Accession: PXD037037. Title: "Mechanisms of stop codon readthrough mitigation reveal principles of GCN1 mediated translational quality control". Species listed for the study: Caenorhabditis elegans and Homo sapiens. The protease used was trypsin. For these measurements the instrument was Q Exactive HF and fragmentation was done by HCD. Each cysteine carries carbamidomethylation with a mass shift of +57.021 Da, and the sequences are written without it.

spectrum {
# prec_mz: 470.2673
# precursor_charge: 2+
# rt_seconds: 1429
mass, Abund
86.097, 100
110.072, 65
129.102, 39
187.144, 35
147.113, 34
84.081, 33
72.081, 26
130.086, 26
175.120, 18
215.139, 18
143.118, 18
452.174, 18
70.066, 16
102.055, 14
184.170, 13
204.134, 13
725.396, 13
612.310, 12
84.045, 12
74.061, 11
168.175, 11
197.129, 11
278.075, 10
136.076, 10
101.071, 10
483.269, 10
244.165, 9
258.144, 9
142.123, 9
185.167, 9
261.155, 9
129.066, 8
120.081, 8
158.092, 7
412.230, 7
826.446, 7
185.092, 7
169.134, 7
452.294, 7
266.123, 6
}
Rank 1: LTLEAHQK (confident, 99%)
Elemental formula: C41H70N12O13; Explained intensity: 67%; Taxon: Caenorhabditis elegans
Assignments:
| m/z | ion |
|---|---|
| 86.097 | immonium L/I |
| 110.072 | immonium H |
| 129.102 | y1-H2O+ |
| 187.144 | a2+ |
| 147.113 | y1+ |
| 84.081 | immonium K-NH3 |
| 130.086 | y1-NH3+ |
| 215.139 | b2+ |
| 102.055 | immonium E |
| 725.396 | y6+ |
| 612.310 | y5+ |
| 84.045 | immonium E-H2O |
| 74.061 | immonium T |
| 197.129 | b2-H2O+ |
| 101.071 | immonium Q |
| 483.269 | y4+ |
| 258.144 | y2-NH3+ |
| 412.230 | y3+ |
| 826.446 | y7+ |
| 266.123 | int(HQ) |